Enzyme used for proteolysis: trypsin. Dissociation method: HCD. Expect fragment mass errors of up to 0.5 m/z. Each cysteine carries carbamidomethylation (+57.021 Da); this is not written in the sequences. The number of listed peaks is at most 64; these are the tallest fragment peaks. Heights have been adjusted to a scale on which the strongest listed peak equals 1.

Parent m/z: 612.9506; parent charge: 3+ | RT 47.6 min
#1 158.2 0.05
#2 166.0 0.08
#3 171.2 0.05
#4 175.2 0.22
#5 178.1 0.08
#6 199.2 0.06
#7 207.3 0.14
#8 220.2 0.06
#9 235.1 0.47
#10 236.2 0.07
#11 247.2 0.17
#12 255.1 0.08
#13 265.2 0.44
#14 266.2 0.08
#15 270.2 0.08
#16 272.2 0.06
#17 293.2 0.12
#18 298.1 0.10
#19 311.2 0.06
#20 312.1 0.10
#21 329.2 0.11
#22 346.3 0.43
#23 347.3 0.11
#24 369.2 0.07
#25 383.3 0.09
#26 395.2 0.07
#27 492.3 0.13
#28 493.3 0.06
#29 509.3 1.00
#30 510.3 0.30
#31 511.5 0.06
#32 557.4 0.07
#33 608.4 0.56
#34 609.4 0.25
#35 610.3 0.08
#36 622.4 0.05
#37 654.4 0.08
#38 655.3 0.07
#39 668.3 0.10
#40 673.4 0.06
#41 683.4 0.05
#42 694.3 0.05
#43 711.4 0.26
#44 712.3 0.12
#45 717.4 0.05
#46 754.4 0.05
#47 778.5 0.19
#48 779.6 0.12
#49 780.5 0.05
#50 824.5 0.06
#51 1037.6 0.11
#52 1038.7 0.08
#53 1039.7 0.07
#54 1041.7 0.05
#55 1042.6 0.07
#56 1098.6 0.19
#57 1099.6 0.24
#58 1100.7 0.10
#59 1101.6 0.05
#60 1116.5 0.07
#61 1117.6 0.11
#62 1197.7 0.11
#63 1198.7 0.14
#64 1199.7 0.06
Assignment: EYLPHCGSDGIVYGNR (prob. 0.50); else EYIPHCGSDGIVYGNR (prob. 0.50)
Mass alone cannot separate the I and L versions.
Interpreted peaks, assuming the first:
158.2,y_1-NH3
175.2,y_1
255.1,y_4(2+)
265.2,a_2
272.2,y_2-NH3
293.2,b_2
329.2,y_3-NH3
346.3,y_3
492.3,y_4-NH3
509.3,y_4
510.3,y_4 13C
608.4,y_5
609.4,y_5 13C
622.4,b_5-H2O
668.3,y_12(2+)
778.5,y_7
779.6,y_7 13C
1037.6,y_10
1038.7,y_10 13C
1116.5,b_10
1197.7,y_11